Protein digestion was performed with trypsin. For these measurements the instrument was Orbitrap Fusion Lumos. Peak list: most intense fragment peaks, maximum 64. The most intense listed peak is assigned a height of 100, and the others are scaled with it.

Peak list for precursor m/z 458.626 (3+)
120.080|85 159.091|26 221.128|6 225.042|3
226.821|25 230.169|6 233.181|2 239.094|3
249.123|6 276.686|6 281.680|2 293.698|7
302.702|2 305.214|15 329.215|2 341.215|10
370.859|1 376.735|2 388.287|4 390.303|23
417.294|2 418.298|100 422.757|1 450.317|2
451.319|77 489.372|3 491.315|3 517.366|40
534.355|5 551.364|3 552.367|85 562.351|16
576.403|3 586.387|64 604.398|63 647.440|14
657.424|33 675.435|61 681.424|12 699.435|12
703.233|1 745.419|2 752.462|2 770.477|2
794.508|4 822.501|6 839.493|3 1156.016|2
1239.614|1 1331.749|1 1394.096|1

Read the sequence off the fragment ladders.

The precursor m/z of 458.626 at charge 3+ translates to a neutral mass of 1372.856 Da.

y ladder (C-terminus first), start = water + proton (19.018):
y1 451.319: +432.301 = K(+304.21)
y2 552.367: +101.048 = T
y3 699.435: +147.068 = F
y4 770.477: +71.042 = A
The last y ion falls 603.39 short of MH+, which corresponds to a gap consistent with L/I + W, after taking off the terminal +304.21

Starting from a proton (1.007), the b series reads from the N-terminus:
b1 418.298: +417.291 = L/I with the terminal +304.21
b2 517.366: +99.068 = V
b3 604.398: +87.032 = S
b4 675.435: +71.037 = A
b5 822.501: +147.066 = F
End of the b ladder to MH+ - H2O: 533.35 = a gap consistent with K(+304.21) + T

For the matched peptide, [TMTpro]-IVSAFTK[TMTpro], the calculated mass is 1372.858 Da. These steps cannot tell L from I.

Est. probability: 98%
Assignments: y1 = 451.319, y2 = 552.367, y2 2+ = 276.686, y3 = 699.435, y4 = 770.477, b1 = 418.298, b2 = 517.366, b3 = 604.398, b4 = 675.435, b5 = 822.501, y2-H2O = 534.355, y3-H2O = 681.424, y3-H2O 2+ = 341.215, y4-H2O = 752.462, y4-H2O 2+ = 376.735, y5-H2O = 839.493, b3-H2O = 586.387, b4-H2O = 657.424, a1 = 390.303, a2 = 489.372, a3 = 576.403, a4 = 647.440, a5 = 794.508, internal-FT-CO = 221.128, internal-FT = 249.123, imm. F = 120.080, cleaved tag = 305.214